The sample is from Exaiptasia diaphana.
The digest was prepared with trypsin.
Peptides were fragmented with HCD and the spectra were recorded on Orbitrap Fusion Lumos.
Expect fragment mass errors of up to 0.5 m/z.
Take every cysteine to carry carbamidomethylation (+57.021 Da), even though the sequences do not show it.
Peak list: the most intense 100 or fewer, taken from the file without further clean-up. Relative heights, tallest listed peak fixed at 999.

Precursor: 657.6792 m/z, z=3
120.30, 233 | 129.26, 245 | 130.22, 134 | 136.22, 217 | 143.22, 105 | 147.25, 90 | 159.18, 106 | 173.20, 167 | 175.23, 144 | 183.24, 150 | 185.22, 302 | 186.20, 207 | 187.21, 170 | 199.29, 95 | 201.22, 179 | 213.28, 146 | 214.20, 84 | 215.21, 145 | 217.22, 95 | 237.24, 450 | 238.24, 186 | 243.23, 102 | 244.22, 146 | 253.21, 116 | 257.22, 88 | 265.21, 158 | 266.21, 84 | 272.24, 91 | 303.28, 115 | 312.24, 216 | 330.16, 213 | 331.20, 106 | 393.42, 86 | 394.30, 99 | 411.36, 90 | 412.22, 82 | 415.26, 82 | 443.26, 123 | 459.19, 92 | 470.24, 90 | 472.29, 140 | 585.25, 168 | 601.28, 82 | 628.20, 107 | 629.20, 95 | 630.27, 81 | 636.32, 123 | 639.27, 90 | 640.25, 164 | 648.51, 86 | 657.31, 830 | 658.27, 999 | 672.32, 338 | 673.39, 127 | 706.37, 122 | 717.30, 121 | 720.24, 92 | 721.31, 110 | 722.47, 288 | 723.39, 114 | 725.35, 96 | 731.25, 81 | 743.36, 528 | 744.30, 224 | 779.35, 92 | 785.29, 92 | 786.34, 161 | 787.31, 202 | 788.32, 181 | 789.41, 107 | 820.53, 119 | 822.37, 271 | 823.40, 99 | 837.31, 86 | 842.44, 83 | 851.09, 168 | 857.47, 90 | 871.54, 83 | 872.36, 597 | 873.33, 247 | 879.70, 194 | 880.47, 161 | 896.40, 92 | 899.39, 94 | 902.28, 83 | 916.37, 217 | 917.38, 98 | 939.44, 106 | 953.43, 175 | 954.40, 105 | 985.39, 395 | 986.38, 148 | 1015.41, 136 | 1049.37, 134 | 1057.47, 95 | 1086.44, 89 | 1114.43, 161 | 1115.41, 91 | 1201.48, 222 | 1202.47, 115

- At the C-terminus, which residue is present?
  R, that is, arginine.

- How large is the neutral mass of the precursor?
  It comes to 1970.016 Da, via (m/z − 1.00728) × 3.

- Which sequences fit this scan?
  VLDSLGDANAVQAALDDKR (99%)

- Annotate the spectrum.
  * 175.23 = y(1)
* 185.22 = a(2)
* 213.28 = b(2)
* 303.28 = y(2)
* 415.26 = b(4)
* 443.26 = b(9)^2
* 585.25 = b(6)
* 636.32 = y(12)^2
* 717.30 = y(6)
* 722.47 = y(14)^2
* 822.37 = y(16)^2
* 879.70 = y(17)^2
* 916.37 = y(8)
* 917.38 = y(8) isotope
* 1015.41 = y(9)
* 1086.44 = y(10)